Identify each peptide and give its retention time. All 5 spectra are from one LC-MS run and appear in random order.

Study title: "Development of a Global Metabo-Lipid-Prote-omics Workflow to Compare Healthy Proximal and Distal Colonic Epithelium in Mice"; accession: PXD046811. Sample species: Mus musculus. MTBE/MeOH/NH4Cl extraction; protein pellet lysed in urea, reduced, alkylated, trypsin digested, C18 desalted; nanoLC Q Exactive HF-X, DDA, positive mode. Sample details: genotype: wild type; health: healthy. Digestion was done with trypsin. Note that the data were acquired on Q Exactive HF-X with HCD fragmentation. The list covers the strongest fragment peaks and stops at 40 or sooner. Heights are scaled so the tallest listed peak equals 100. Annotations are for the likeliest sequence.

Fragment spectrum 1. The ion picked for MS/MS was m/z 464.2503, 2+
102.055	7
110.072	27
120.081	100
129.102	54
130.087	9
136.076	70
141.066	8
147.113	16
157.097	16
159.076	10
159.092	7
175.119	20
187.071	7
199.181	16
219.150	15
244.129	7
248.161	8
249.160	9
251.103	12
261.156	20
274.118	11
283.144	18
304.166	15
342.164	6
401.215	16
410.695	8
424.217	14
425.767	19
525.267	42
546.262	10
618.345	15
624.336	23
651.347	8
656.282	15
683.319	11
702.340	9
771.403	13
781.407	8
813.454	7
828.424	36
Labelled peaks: 147.113 [y1], 261.156 [y2], 424.217 [y3], 525.267 [y4], 624.336 [y5], 771.403 [y6], 828.424 [y7], 157.097 [b2], 304.166 [b3], 130.087 [y1-NH3], 244.129 [y2-NH3], 129.102 [a2], 120.081 [imm. F], 136.076 [imm. Y]
Putative peptide: VGFVTYNK - almost certain, 99%
tR = 52.0 min

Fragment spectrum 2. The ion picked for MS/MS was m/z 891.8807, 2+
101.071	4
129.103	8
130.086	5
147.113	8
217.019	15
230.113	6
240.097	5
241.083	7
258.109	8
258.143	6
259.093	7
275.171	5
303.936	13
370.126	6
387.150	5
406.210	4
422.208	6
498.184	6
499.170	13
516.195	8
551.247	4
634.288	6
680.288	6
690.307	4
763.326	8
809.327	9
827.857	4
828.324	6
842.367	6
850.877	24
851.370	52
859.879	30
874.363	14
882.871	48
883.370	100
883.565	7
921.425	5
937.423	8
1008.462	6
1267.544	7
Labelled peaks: 147.113 [y1], 275.171 [y2], 422.208 [y3], 551.247 [y4], 680.288 [y5], 809.327 [y6], 937.423 [y7], 1008.462 [y8], 1267.544 [y10], 634.288 [y10 2+], 763.326 [y12 2+], 827.857 [y13 2+], 258.109 [b2], 387.150 [b3], 516.195 [b4], 129.103 [y1-H2O], 130.086 [y1-NH3], 258.143 [y2-NH3], 690.307 [y11-NH3 2+], 240.097 [b2-H2O], 241.083 [b2-NH3], 370.126 [b3-NH3], 498.184 [b4-H2O], 499.170 [b4-NH3], 828.324 [b7-H2O], 101.071 [a1], 230.113 [a2], 859.879 [precursor-CH4SO 2+], 882.871 [precursor-H2O 2+], 883.370 [precursor-NH3 2+], 259.093 [int. EE]
Putative peptide: QEEEMQAKEEEM[+15.9949]QK - almost certain, 99%
tR = 28.1 min

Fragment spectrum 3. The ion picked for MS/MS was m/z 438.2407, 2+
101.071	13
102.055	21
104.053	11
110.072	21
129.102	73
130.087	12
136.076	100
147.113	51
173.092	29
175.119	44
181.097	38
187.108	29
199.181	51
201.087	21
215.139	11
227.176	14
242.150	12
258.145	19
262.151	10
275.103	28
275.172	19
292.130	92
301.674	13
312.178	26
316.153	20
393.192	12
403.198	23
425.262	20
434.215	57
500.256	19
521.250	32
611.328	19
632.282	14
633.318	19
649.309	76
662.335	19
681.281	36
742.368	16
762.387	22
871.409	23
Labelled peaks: 175.119 [y1], 262.151 [y2], 393.192 [y3], 521.250 [y4], 649.309 [y5], 762.387 [y6], 227.176 [b2], 632.282 [y5-NH3], 316.153 [y5-H2O 2+], 199.181 [a2], 101.071 [imm. Q], 104.053 [imm. M]
Putative peptide: LLQQMSR - almost certain, 99%
Probable second peptide in the scan: AEIKEMGEIHR, charge 3, m/z 438.23; its peaks: 201.087 [b2], 312.178 [y2], 425.262 [y3], 611.328 [y5], 742.368 [y6], 871.409 [y7]
tR = 40.4 min

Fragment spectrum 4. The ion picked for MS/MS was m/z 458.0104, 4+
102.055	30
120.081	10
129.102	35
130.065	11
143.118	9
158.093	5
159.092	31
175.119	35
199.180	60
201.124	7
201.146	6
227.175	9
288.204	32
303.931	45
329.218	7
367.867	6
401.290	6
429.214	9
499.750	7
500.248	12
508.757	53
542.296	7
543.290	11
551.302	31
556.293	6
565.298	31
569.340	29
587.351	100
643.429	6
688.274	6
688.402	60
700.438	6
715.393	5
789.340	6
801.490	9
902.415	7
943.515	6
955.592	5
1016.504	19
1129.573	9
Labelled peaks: 175.119 [y1], 288.204 [y2], 401.290 [y3], 201.146 [y3 2+], 587.351 [y5], 700.438 [y6], 329.218 [b3], 715.393 [b6], 1016.504 [b8], 508.757 [b8 2+], 1129.573 [b9], 565.298 [b9 2+], 158.093 [y1-NH3], 499.750 [b8-H2O 2+], 500.248 [b8-NH3 2+], 556.293 [b9-H2O 2+], 199.180 [int. II-CO], 201.124 [int. VT], 227.175 [int. II], 102.055 [imm. E], 159.092 [imm. W]
Putative peptide: KVTKEEWDIIEGLIR - almost certain, 99%
tR = 96.0 min

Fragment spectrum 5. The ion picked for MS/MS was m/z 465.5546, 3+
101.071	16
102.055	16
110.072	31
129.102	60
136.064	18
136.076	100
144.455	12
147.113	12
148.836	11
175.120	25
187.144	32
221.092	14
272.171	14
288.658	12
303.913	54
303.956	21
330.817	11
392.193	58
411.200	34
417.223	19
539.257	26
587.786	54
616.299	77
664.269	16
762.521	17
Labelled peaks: 175.120 [y1], 288.658 [y4 2+], 417.223 [y6 2+], 539.257 [y8 2+], 587.786 [y9 2+], 392.193 [y9 3+], 616.299 [y10 2+], 411.200 [y10 3+], 221.092 [b2], 102.055 [imm. E], 136.076 [imm. Y]
Putative peptide: YGPEDKENMRR - almost certain, 99%
tR = 27.0 min